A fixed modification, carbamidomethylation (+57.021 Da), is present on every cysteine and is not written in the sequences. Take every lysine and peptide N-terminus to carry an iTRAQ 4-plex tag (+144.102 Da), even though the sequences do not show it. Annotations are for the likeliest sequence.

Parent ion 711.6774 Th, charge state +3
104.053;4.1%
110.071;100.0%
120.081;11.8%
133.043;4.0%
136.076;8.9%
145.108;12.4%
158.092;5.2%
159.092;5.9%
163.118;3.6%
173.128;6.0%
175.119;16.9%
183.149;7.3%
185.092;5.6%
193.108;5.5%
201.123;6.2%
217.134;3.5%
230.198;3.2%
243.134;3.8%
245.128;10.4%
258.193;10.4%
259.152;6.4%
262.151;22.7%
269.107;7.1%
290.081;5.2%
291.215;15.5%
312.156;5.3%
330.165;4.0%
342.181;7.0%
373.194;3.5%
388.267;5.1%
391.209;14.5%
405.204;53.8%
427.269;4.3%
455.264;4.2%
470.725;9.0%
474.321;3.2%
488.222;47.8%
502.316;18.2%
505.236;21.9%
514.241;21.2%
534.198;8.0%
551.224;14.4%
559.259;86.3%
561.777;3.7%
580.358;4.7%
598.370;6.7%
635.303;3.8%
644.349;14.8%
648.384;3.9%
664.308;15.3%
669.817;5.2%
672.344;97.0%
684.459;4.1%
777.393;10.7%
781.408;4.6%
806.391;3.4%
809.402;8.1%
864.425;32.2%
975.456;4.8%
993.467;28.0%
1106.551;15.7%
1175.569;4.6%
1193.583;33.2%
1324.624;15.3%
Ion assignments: 104.053 -> immonium M; 110.071 -> immonium H; 133.043 -> immonium C(cam); 145.108 -> whole tag; 158.092 -> y1-NH3; 173.128 -> int. SL-CO; 175.119 -> y1; 201.123 -> int. SL; 243.134 -> int. LE; 259.152 -> b1; 262.151 -> y2; 269.107 -> int. HM; 290.081 -> int. CE; 312.156 -> int. SLE-H2O; 330.165 -> int. SLE; 373.194 -> b2; 405.204 -> b6++; 470.725 -> b7++; 488.222 -> b3; 505.236 -> b8-H2O++; 514.241 -> b8++; 534.198 -> y4-NH3; 551.224 -> y4; 559.259 -> b4; 561.777 -> b9-H2O++; 635.303 -> b10++; 644.349 -> a5; 664.308 -> y5; 669.817 -> b11-H2O++; 672.344 -> b5; 777.393 -> y6; 781.408 -> a6; 809.402 -> b6; 864.425 -> y7; 975.456 -> y8-H2O; 993.467 -> y8; 1106.551 -> y9; 1175.569 -> y10-H2O; 1193.583 -> y10; 1324.624 -> y11
Match: NNDALHMSLESLICESR, probability 99%
PTMs: only the fixed ones
Theoretical neutral mass: 2132.0112 Da
Share of listed intensity explained: 82%
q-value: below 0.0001
From protein: Unconventional myosin-VI (Myo6, Q64331)
Organism: Mus musculus
Residues the ladder does not order: C14-E15

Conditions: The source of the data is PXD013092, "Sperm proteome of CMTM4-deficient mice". The origin of the sample is Mus musculus. Conditions of this sample: material: sperm; itraq mix: Cmtm4 knockout and wild type. Peptides were produced with trypsin as the protease. Spectra were acquired on Q Exactive.